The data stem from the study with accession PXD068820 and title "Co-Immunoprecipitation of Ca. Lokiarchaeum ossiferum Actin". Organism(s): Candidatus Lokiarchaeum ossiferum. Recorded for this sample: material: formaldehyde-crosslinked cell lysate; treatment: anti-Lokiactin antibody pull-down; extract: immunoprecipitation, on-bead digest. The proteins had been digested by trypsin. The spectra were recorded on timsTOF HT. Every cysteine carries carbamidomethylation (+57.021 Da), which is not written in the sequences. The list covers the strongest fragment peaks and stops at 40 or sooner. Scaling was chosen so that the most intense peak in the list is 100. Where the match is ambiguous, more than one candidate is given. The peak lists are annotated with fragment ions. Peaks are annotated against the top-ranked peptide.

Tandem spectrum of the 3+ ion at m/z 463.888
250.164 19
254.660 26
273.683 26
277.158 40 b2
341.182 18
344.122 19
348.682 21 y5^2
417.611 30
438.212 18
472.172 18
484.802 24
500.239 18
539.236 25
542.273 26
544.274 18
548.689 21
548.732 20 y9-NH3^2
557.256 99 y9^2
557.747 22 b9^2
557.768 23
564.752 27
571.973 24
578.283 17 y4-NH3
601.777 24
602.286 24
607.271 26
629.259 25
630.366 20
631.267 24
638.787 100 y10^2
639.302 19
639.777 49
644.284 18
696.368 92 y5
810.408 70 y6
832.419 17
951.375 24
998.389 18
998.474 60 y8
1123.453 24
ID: LYDGMNTYREK - 99%
Modifications: none | Monoisotopic mass: 1388.6395 Da | Matched intensity: 44% | Bond coverage: 6 of 10 | Organism: Candidatus Lokiarchaeum